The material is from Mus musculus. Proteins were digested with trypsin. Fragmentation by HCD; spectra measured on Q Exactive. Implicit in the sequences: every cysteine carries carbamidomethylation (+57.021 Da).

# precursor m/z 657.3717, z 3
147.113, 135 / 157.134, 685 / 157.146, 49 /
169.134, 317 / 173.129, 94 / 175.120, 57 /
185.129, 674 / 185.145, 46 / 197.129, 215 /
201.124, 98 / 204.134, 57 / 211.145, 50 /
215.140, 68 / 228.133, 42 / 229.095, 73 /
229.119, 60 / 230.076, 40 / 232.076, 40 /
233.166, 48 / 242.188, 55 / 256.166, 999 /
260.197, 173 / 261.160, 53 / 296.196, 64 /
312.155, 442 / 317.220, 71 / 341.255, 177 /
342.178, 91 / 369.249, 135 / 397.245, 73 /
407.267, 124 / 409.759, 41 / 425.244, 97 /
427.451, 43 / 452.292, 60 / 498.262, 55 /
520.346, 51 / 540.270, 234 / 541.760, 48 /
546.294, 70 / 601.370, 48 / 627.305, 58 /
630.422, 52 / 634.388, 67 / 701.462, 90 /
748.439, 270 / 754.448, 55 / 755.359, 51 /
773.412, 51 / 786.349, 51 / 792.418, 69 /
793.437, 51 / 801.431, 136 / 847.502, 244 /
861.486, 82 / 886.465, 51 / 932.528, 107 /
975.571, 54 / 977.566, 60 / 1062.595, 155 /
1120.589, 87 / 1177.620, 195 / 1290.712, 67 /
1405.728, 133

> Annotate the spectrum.
y1 (147.113), y2 (260.197), y3 (407.267), y3^2+ (204.134), y4 (520.346), y5 (634.388), y6 (748.439), y7 (847.502), y8 (975.571), y9 (1062.595), y10 (1177.620), y11 (1290.712), y12 (1405.728), y14^2+ (801.431), b2 (185.129), b3 (256.166), b4 (369.249), y2-H2O (242.188), y14-H2O^2+ (792.418), a2 (157.134), a4 (341.255), internal PV-CO (169.134), internal PV (197.129), internal DL-CO (201.124), internal IP (211.145), internal QV (228.133), internal NN (229.095), internal DL (229.119), internal LF-CO (233.166), internal LF (261.160), internal PVD (312.155), internal QVN (342.178), internal PVDLD (540.270)

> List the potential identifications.
AIAIPVDLDSQVNNLFLK
Probability correct: 99%

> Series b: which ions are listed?
b2, b3 and b4.

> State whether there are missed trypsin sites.
No.

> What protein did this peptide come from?
Inositol 1,4,5-trisphosphate-gated calcium channel ITPR1 (Itpr1, P11881), residues 1547 to 1564.

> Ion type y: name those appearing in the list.
y1, y2, y3, y4, y5, y6, y7, y8, y9, y10, y11, y12 and y14.